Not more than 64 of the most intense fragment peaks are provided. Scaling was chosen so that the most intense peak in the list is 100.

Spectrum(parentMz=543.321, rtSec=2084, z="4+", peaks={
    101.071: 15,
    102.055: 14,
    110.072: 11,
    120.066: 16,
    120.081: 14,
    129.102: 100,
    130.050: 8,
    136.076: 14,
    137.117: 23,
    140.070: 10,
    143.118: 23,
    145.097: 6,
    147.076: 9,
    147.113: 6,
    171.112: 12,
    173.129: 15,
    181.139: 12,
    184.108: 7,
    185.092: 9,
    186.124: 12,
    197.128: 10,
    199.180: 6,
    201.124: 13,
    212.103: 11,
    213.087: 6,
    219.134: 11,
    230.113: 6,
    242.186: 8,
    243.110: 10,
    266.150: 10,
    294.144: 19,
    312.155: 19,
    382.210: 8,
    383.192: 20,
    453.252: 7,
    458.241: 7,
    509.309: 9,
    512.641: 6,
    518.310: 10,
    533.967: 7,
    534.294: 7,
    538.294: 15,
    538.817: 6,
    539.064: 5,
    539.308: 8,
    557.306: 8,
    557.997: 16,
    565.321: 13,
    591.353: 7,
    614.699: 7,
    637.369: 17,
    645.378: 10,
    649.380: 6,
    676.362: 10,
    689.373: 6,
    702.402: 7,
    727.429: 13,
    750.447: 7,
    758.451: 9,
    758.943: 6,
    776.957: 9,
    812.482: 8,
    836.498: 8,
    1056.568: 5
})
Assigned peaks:
a_1	101.071
y_1-H2O	102.055
y_1	120.066
y_2-H2O	201.124
b_2-H2O	212.103
b_2-NH3	213.087
y_2	219.134
b_2	230.113
int. GGAG	243.110
b_3-NH3	312.155
b_4-H2O	382.210
b_4-NH3	383.192
b_6-H2O	538.294
parent-H2O++++	538.817
parent-NH3++++	539.064
y_17+++	557.997
y_19+++	614.699
b_7-H2O	637.369
y_8	676.362
b_8-H2O	750.447
y_15++	758.451
y_17++	836.498
Possible sequences:
1) QTVAVGVIKNVEKKSGGAGKVT - 90%
Mods: none; Elemental formula: C94H168N28O30; Calculated mass: 2169.2481 Da; Bonds covered: 7 of 21; Source protein: Elongation factor 1-alpha 2 (EEF1A2, Q05639); Position in protein: 431-452; Precursor neutral mass: 2169.255 Da; Stretches of unproven order: Q1-T2, A4-V5, G6-V7, I8-K14, S15-K20

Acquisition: Species sampled: Homo sapiens. Experimental condition: strain: MCF-7; material: cell lysate; method: SILAC, Q Exactive; silac pair: MCF-7 vs MCF-7 control. Ions fragmented via HCD.